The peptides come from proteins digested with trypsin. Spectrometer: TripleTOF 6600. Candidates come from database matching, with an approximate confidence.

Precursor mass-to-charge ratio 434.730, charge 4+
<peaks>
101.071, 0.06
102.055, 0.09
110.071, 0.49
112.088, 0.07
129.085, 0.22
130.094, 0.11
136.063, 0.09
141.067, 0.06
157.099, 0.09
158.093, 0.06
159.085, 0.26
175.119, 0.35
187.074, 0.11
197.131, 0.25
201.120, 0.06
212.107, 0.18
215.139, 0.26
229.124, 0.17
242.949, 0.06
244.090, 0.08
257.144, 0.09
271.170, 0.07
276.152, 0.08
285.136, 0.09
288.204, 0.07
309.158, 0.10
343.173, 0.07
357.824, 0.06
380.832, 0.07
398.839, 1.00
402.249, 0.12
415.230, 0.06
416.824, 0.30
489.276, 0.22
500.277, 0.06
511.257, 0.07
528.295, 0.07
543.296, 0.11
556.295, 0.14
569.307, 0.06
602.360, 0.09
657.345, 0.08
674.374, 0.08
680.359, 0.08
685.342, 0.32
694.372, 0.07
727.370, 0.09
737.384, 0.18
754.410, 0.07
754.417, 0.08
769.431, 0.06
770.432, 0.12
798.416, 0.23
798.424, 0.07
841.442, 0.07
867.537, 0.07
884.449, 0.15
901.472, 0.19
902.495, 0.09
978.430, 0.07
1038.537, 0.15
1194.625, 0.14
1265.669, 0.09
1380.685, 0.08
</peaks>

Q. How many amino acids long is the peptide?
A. 15 residues long.

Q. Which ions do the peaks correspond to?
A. 175.119 [y1], 754.410 [y6], 901.472 [y7], 1038.537 [y8], 569.307 [y9++], 1194.625 [y10], 1265.669 [y11], 1380.685 [y12], 158.093 [y1-NH3], 543.296 [y4-NH3], 737.384 [y6-NH3], 884.449 [y7-NH3], 680.359 [b7-H2O], 511.257 [b10-H2O++], 102.055 [a1], 215.139 [a2], 101.071 [imm Q], 110.071 [imm H], 112.088 [imm R-NH3]

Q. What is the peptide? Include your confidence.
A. ELLDAGVHFGHQTRR
Assignment confidence: confident
Probable co-eluting peptide: VYRHEIPGGQLSNLR/4 at m/z 435.49, with 288.204 [y2], 402.249 [y3], 489.276 [y4], 602.360 [y5], 685.342 [b5], 798.424 [b6]